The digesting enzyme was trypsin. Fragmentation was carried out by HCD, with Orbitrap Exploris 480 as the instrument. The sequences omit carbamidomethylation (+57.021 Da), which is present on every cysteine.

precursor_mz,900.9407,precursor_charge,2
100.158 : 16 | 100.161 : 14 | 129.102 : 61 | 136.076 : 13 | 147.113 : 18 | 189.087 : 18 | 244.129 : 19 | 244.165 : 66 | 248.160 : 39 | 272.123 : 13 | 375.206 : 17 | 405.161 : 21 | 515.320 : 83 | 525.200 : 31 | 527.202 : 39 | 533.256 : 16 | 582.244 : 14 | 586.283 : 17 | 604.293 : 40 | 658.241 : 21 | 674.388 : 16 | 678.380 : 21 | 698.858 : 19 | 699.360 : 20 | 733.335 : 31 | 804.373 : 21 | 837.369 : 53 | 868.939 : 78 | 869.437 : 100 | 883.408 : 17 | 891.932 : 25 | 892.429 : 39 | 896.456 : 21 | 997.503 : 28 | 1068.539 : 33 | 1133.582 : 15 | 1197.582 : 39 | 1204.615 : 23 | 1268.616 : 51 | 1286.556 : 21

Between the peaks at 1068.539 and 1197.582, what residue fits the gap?
They sit 129.043 apart, and that matches glutamate (E) (residue mass 129.043).

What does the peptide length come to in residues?
Number of residues: 17.

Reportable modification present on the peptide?
Yes, namely oxidation on M11.

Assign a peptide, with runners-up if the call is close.
STTDKAEATAM[Oxidation]YPGITK (99%)

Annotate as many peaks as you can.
[(129.10, "y1-18"), (136.08, "immonium Y"), (147.11, "y1"), (189.09, "b2"), (244.13, "DK internal"), (248.16, "y2"), (272.12, "b3-18"), (405.16, "b4"), (515.32, "y5"), (533.26, "b5"), (586.28, "b6-18"), (604.29, "b6"), (678.38, "y6"), (698.86, "y13^2+"), (699.36, "y13^2+ M+1"), (733.34, "b7"), (804.37, "b8"), (868.94, "precursor-64^2+"), (869.44, "precursor-64^2+ M+1"), (891.93, "precursor-18^2+"), (892.43, "precursor-17^2+"), (896.46, "y8"), (997.50, "y9"), (1068.54, "y10"), (1133.58, "y11-64"), (1197.58, "y11"), (1204.62, "y12-64"), (1268.62, "y12"), (1286.56, "b12")]

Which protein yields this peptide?
Small ribosomal subunit protein bS20 (rpsT, A0A3E4IPG9, Bacteroides intestinalis), residues 37 to 53.